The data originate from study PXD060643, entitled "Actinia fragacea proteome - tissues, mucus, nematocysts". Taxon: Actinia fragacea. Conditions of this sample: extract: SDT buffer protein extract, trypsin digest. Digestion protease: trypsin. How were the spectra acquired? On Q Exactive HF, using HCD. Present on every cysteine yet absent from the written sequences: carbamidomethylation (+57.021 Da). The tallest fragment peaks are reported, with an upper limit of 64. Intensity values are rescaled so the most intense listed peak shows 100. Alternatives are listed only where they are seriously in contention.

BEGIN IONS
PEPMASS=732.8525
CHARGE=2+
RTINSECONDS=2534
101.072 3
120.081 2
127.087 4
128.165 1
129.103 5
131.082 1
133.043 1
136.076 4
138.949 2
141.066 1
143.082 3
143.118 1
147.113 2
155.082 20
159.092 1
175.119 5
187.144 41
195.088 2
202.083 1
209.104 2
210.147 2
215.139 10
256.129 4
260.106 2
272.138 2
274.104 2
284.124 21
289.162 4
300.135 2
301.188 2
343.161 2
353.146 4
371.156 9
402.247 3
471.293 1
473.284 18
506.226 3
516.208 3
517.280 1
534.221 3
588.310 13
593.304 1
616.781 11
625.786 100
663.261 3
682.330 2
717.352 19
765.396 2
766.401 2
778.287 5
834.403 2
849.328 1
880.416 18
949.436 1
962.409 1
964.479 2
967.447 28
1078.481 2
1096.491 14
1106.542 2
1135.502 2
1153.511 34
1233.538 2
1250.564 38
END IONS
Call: TLPGESYEDALNR - 0.99
Molecular formula: C62H97N17O24 | Monoisotopic mass: 1463.6892 Da | Share of listed intensity explained: 85% | Bonds covered: 12 of 12 | Source protein: Mucin-5AC-like (LOC116293413, A0A6P8HLS4) | Residues: 736-748
Interpreted peaks:
- y11++, 625.786
- a2+, 187.144
- y11+, 1250.564
- y10+, 1153.511
- y8+, 967.447
- int. PGE, 284.124
- int. PG, 155.082
- y6+, 717.352
- y7+, 880.416
- y4+, 473.284
- y9+, 1096.491
- y5+, 588.310
- y11-H2O++, 616.781
- b2+, 215.139
- int. PGES, 371.156
- y1+, 175.119
- int. PG-CO, 127.087
- y2+, 289.162
- imm. Y, 136.076
- y3+, 402.247
- int. PGESYE, 663.261
- int. PGESY, 534.221
- y2-NH3+, 272.138
- y10-H2O+, 1135.502
- y9-H2O+, 1078.481
- int. GES, 274.104
- y12++, 682.330
- y11-NH3+, 1233.538
- y8-H2O+, 949.436